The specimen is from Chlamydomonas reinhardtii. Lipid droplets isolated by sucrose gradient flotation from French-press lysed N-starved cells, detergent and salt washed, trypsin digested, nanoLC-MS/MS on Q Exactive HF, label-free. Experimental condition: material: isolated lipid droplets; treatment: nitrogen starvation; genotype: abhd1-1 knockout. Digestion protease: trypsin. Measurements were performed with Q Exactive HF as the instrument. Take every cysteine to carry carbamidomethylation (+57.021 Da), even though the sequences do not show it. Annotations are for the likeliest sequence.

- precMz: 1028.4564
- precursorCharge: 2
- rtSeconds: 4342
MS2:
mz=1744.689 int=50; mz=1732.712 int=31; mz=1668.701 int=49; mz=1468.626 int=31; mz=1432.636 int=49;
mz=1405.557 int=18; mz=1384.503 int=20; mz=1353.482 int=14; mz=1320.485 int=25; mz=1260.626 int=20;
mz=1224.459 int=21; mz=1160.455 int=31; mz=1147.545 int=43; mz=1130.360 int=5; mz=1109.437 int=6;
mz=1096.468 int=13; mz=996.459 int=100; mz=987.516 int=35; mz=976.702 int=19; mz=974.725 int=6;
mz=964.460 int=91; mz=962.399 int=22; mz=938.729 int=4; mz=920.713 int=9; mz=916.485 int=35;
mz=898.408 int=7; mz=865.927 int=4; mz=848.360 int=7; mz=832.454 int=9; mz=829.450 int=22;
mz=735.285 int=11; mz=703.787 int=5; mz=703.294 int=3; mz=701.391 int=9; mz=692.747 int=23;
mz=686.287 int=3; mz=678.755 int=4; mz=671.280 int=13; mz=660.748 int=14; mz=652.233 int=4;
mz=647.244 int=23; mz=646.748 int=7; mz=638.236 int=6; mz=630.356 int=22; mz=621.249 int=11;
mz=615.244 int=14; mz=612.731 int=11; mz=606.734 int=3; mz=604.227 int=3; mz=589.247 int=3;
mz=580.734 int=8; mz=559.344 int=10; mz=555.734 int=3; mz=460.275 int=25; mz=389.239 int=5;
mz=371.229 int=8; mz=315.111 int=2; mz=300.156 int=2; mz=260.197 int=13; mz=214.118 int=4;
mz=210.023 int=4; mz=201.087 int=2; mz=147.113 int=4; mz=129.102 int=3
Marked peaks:
* 147.113 = y1 +K
* 260.197 = y2 +I
* 389.239 = y3 +E
* 460.275 = y4 +A
* 559.344 = y5 +V
* 832.454 = y7 +CI
* 848.360 = b7
* 962.399 = b8 +N
* 1109.437 = b9 +M[Oxidation]
* 1224.459 = b10 +D
* 612.731 = b10++
* 1384.503 = b11 +C
* 692.747 = b11++
* 129.102 = y1-H2O
* 371.229 = y3-H2O
* 1160.455 = b10-CH4SO
* 604.227 = b10-NH3++
* 1320.485 = b11-CH4SO
* 996.459 = precursor-CH4SO++
Peptide: M[Oxidation]DNSRDLNM[Oxidation]DCIVAEIK, probability 0.99
PTMs: oxidation on M1 and oxidation on M9
Mass error: -4.3 ppm
Explained intensity: 32%
Observed mass: 2054.898 Da
Order not shown by the fragments: M1-L7